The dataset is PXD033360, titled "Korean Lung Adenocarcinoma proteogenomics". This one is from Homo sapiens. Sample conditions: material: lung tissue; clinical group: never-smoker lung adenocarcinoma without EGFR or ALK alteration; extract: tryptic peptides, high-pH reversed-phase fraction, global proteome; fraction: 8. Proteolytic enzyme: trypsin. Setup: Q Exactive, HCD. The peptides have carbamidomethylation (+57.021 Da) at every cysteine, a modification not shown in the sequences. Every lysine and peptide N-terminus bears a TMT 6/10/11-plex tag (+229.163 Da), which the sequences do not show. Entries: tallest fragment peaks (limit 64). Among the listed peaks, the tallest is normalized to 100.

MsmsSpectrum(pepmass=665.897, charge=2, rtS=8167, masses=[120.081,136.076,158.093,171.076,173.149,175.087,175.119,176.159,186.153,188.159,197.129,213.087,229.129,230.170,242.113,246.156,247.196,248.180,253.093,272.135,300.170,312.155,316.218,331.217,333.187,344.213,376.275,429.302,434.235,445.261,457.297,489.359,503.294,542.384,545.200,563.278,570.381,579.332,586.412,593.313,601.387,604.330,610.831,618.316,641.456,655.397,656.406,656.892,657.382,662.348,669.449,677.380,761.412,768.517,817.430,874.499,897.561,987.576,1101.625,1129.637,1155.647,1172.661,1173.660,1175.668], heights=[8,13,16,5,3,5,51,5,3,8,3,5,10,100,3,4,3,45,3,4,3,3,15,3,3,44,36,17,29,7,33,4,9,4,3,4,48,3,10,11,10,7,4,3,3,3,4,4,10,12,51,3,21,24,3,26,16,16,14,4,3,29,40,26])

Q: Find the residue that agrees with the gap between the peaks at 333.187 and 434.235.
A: The difference is 101.048, which corresponds to threonine (T), residue mass 101.048.

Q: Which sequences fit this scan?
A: NLLVVETSAR
Assignment confidence: 99%

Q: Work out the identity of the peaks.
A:
ion	m/z
y1	175.12
y2	246.16
y3	333.19
y4	434.24
y5	563.28
y6	662.35
y7	761.41
y8	874.50
y9	987.58
b1	344.21
b2	457.30
b3	570.38
b4	669.45
b5	768.52
b6	897.56
y1-NH3	158.09
y2-NH3	229.13
a1	316.22
a2	429.30
a3	542.38
a4	641.46
p-H2O++	656.89
p-NH3++	657.38
tag ion	230.17

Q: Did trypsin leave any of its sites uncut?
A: Zero missed sites.

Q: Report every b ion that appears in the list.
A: b1, b2, b3, b4, b5 and b6.